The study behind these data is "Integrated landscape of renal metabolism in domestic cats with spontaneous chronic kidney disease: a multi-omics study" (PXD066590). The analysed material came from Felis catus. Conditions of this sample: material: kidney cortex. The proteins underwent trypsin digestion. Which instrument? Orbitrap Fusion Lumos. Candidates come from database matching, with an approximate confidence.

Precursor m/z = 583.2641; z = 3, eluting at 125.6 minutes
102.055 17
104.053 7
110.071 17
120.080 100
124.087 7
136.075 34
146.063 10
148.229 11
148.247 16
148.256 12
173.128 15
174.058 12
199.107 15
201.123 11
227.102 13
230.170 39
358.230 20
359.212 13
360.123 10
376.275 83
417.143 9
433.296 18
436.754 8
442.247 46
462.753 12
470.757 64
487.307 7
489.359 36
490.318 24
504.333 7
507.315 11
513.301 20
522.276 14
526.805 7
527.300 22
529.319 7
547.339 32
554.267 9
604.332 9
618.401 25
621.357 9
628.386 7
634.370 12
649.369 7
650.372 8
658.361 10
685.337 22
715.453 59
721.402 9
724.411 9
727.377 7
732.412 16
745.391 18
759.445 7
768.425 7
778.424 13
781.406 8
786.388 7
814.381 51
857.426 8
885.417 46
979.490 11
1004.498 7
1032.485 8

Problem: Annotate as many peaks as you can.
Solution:
imm. E	102.055
imm. M	104.053
imm. F	120.080
a1	146.063
b1	174.058
tag ion	230.170
b3	360.123
y1	376.275
b4	417.143
y2	433.296
y3	490.318
y4	547.339
y5	634.370
y6	721.402
y7	778.424

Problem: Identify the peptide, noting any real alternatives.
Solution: (+42.01)-MEGGFGSDFGSSGGGK(+229.16) (99%)

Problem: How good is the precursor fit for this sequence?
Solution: The expected m/z is 583.2647, making the error -1.0 ppm.